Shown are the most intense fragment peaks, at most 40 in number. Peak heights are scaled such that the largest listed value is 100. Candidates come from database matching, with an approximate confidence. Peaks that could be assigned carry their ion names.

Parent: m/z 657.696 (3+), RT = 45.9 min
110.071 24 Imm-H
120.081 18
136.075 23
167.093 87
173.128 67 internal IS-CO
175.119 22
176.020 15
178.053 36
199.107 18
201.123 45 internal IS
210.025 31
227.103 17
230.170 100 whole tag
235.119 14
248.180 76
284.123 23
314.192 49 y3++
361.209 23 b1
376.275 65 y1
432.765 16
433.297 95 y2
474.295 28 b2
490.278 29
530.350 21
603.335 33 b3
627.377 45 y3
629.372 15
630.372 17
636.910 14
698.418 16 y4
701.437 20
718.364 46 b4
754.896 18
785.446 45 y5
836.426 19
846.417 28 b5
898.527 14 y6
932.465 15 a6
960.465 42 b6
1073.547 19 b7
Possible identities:
- [TMT6plex]-MLEDQNLISAH[Carbamidomethyl]GK[TMT6plex] - probable
PTMs: a TMT 6/10/11-plex tag on the N-terminus, carbamidomethylation on H11 and a TMT 6/10/11-plex tag on K13
Molecular formula: C79[13C]8H145N21[15N]2O26S
Calculated monoisotopic mass: 1970.0661 Da
Matched intensity: 59%
Backbone bonds with an ion: 12 of 12
Neutral mass: 1970.066 Da
Order not fixed by the main ion series: none

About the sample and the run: Protease used: trypsin.